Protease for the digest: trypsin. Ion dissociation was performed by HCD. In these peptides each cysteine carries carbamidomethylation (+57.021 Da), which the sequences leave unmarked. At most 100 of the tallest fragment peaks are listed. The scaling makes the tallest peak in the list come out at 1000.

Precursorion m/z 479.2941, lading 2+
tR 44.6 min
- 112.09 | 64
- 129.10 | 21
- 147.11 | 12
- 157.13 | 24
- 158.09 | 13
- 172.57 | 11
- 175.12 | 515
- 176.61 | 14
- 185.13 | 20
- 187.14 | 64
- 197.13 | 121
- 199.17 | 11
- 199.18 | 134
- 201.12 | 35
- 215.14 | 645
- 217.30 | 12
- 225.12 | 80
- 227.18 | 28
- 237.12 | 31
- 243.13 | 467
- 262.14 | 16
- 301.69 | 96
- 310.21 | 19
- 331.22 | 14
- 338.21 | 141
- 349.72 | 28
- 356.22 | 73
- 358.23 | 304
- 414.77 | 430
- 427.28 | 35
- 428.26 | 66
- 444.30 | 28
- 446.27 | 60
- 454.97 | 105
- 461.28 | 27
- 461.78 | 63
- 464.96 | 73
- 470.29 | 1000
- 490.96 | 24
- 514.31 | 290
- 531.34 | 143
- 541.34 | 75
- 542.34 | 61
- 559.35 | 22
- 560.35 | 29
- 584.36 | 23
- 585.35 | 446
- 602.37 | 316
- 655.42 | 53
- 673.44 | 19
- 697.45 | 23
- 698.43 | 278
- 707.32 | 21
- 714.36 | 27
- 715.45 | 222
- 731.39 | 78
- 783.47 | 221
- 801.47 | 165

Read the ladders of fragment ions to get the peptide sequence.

At charge 2+, a precursor m/z of 479.2941 gives a neutral mass of 956.574 Da.

y ions read from the C-terminal end; the starting point is water plus a proton (19.018):
y1 175.12: +156.10 = R
y2 331.22: +156.10 = R
y3 444.30: +113.08 = L/I
y4 531.34: +87.04 = S
y5 602.37: +71.03 = A
y6 715.45: +113.08 = L/I
From the last y ion to the intact peptide (MH+): 242.13 = a gap that may be E + L/I, or K + N (this step gives no order)

In the b series, reading runs from the N-terminus and begins at a proton (1.007):
b2 243.13: +242.12 = a gap that may be E + L/I, or K + N (this step gives no order)
b3 356.22: +113.09 = L/I
b? 783.47: +427.25 = an unresolved gap
Difference between MH+ less water and the last b ion: 156.10 = R

Sequence with mass gaps: <gap 242.12>LASLRR. Read L as L or I.

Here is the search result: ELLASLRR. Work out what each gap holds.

The gap of 242.12 is EL, calculated 242.127.
The whole peptide comes to 956.577 Da, against 956.574 measured.

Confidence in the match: 0.98
Fragment ions:
imm(R-NH3) 112.09
internal LA-CO 157.13
y1-NH3 158.09
y1 175.12
internal LA 185.13
internal LL-CO 199.18
internal SL 201.12
a2 215.14
b2-H2O 225.12
internal LL 227.18
b2 243.13
y5²⁺ 301.69
y2 331.22
b3-H2O 338.21
y6-NH3²⁺ 349.72
b3 356.22
y6²⁺ 358.23
y7²⁺ 414.77
y3-NH3 427.28
internal ASLR 428.26
y3 444.30
p-H2O²⁺ 470.29
y4-NH3 514.31
y4 531.34
y5-H2O 584.36
y5-NH3 585.35
y5 602.37
y6-H2O 697.45
y6-NH3 698.43
y6 715.45
b7 783.47